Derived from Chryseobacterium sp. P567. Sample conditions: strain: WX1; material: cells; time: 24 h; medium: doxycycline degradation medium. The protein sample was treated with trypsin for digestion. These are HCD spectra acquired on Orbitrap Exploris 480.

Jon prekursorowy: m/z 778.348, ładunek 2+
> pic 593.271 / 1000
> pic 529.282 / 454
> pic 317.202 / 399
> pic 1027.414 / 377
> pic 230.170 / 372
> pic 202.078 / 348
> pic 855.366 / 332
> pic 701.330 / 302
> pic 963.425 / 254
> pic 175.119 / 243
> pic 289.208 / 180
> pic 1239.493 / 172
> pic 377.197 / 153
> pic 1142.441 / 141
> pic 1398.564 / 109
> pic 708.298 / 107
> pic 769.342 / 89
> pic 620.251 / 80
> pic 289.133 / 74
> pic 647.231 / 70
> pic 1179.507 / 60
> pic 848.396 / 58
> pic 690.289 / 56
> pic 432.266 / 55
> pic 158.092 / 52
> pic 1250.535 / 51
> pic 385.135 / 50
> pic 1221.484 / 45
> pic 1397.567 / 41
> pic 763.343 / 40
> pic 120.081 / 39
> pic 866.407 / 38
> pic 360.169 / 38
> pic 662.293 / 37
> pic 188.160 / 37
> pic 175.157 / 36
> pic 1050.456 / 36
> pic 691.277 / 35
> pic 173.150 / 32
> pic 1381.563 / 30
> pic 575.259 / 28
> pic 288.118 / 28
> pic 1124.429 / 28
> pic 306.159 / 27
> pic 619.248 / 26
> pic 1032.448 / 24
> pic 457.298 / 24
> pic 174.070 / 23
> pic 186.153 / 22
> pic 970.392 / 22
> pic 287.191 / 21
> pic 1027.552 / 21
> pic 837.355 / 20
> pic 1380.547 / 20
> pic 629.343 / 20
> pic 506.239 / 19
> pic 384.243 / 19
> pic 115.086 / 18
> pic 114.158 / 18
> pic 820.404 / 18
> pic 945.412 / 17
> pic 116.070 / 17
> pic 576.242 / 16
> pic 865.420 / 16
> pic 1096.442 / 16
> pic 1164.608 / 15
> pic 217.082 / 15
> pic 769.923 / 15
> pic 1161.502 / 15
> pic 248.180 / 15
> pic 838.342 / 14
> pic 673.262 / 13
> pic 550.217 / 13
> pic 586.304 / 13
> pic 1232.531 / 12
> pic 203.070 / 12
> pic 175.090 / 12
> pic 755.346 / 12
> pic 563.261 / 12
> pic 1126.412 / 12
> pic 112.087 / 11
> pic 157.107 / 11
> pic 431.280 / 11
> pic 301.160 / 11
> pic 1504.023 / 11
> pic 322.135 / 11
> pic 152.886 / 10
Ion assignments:
y(1) +R: 175.119
y(2) +M: 306.159
y(3) +A: 377.197
y(4) +E: 506.239
y(5) +S: 593.271
y(6) +N[Deamidated]: 708.298
y(7) +F: 855.366
y(8) +D: 970.392
y(9) +G: 1027.414
y(10) +N[Deamidated]: 1142.441
y(11) +P: 1239.493
y(11)^2+: 620.251
b(1) +[TMT6plex]-S: 317.202
b(3) +PN[Deamidated]: 529.282
b(4) +G: 586.304
b(5) +D: 701.330
b(6) +F: 848.396
b(7) +N[Deamidated]: 963.425
b(8) +S: 1050.456
b(9) +E: 1179.507
b(10) +A: 1250.535
y(1)-18: 157.107
y(1)-17: 158.092
y(2)-17: 289.133
y(3)-17: 360.169
y(5)-18: 575.259
y(5)-17: 576.242
y(6)-18: 690.289
y(6)-17: 691.277
y(7)-18: 837.355
y(7)-17: 838.342
y(10)-18: 1124.429
y(11)-18: 1221.484
b(7)-18: 945.412
b(8)-18: 1032.448
b(10)-18: 1232.531
a(1): 289.208
a(6): 820.404
p-18^2+: 769.342
internal SE: 217.082
internal SEA: 288.118
internal PN[Deamidated]GD: 385.135
internal PN[Deamidated]GDFN[Deamidated]: 647.231
imm(R-17): 112.087
imm(F): 120.081
intact tag: 230.170
Leading candidate: [TMT6plex]-SPN[Deamidated]GDFN[Deamidated]SEAMR (99%)
Formula: C61[13C]4H99N16[15N]O25S; Calculated monoisotopic mass: 1554.6823 Da; Intensity explained: 82%